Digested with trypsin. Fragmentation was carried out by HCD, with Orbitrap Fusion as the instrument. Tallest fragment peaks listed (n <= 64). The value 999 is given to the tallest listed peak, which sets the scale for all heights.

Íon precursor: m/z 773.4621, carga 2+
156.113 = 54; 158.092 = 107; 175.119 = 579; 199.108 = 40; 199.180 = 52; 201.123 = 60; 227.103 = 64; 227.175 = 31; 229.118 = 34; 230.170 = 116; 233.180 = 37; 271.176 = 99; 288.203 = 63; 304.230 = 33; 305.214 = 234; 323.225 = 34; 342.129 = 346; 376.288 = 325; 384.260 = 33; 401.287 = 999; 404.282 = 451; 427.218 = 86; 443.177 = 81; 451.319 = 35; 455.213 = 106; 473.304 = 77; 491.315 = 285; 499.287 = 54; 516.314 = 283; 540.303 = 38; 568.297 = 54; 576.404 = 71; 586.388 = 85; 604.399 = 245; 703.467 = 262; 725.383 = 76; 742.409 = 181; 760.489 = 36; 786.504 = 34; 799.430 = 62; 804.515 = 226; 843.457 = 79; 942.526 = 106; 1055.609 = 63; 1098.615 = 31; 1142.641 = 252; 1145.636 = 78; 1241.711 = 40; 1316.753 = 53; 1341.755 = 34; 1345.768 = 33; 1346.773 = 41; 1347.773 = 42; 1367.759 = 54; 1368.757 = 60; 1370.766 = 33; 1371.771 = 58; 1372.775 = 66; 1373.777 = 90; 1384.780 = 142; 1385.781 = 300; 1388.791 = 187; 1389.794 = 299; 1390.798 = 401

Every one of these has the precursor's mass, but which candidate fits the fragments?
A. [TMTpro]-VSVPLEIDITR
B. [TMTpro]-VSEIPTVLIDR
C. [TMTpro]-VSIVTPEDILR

(C)
Series b and y, matched ions: 5 for A, 6 for B and 15 for C.

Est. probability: 99%
Identified fragments: 401.287 (y(3)); 175.119 (y(1)); 404.282 (b(1)); 342.129 (internal PED); 376.288 (a(1)); 491.315 (b(2)); 516.314 (y(4)); 703.467 (b(4)); 1142.641 (y(10)); 604.399 (b(3)); 305.214 (intact tag); 804.515 (b(5)); 742.409 (y(6)); 158.092 (y(1)-NH3); 455.213 (internal PEDI); 942.526 (y(8)); 271.176 (y(2)-NH3); 427.218 (internal VTPE); 586.388 (b(3)-H2O); 443.177 (internal TPED); 843.457 (y(7)); 1145.636 (b(8)); 473.304 (b(2)-H2O); 725.383 (y(6)-NH3); 576.404 (a(3)); 227.103 (internal PE); 1055.609 (y(9)); 288.203 (y(2)); 201.123 (internal SI); 568.297 (internal PEDIL); 499.287 (y(4)-NH3); 199.180 (internal IL-CO); 199.108 (internal TP); 229.118 (internal DI); 786.504 (b(5)-H2O); 384.260 (y(3)-NH3); 227.175 (internal IL)